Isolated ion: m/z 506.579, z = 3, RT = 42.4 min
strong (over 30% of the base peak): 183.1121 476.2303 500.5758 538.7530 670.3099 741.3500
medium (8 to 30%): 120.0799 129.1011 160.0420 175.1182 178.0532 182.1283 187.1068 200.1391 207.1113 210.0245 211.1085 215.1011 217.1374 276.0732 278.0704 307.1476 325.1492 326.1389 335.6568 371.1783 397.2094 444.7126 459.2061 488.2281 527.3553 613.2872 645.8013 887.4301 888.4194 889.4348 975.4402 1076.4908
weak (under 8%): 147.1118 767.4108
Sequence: QVDVTSFAGHPCTR [99%]
Calculated mass: 1516.7093 Da
Share of listed intensity explained: 75%
Protein: Agrin (AGRN, O00468)
Taxon: Homo sapiens
Measured neutral mass: 1516.715 Da
Order not fixed by the main ion series: Q1-V2, D3-V4, P11-T13
Assignments: 120.08: Imm-F; 175.12: y1; 187.11: int VD-CO; 200.14: a2; 211.11: b2-NH3; 215.10: int VD; 307.15: y5²⁺; 325.15: b3-H2O; 326.14: b3-NH3; 335.66: y6²⁺; 371.18: y7²⁺; 444.71: y8²⁺; 459.21: y4-NH3; 476.23: y4; 488.23: y9²⁺; 500.58: precursor-H2O³⁺; 538.75: y10²⁺; 613.29: y5; 645.80: y12²⁺; 670.31: y6; 741.35: y7; 887.43: b9-H2O; 888.42: y8; 975.44: y9; 1076.49: y10

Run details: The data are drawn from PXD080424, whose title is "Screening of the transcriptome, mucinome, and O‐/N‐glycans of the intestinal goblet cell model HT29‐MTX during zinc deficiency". Sampled organism(s): Homo sapiens. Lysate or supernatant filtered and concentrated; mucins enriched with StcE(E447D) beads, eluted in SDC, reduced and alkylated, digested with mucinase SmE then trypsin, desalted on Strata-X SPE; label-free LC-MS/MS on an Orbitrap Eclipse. The proteins were cleaved with trypsin. MS/MS on Orbitrap Eclipse, fragmentation by HCD.